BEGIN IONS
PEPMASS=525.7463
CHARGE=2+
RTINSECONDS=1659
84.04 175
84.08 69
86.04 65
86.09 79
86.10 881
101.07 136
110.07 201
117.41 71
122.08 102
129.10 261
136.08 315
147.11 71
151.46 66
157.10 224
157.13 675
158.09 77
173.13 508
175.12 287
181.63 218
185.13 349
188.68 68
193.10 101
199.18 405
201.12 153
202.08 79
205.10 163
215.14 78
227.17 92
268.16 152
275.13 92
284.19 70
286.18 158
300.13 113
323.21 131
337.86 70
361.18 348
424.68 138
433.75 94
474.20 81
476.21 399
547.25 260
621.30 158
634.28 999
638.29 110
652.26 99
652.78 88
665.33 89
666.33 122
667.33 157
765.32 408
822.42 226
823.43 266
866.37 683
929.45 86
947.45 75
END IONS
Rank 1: ALTMSADGER - confident
Elemental formula: C41H71N13O17S
Error: -3.0 ppm
Share of listed intensity explained: 51%
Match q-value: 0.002
Source protein: 26S proteasome non-ATPase regulatory subunit 2 homolog A (RPN1A, Q9SIV2)
Organism: Arabidopsis thaliana
Observed mass: 1049.478 Da
Peptide ends: one end was not made by the enzyme
Annotated peaks:
Imm-E-18 84.04
Imm-L/I 86.10
a2 157.13
y1-17 158.09
y1 175.12
b2 185.13
b3-18 268.16
b3 286.18
y3 361.18
y8-18^2 424.68
y4 476.21
y5 547.25
y6 634.28
y7 765.32
y8 866.37

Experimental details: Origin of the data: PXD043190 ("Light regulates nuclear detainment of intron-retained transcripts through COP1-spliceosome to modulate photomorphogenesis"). The sample was taken from Arabidopsis thaliana. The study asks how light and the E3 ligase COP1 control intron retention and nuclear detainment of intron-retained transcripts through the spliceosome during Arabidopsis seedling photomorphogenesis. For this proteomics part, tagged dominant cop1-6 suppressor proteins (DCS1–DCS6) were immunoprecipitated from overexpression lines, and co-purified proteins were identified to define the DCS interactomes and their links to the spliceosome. Recorded for this sample: genotype: DCS3 overexpression (HA tag); treatment: immunoprecipitation bait DCS3 (HA tag). Protein cleavage by trypsin. Data were collected with HCD fragmentation on Orbitrap Fusion.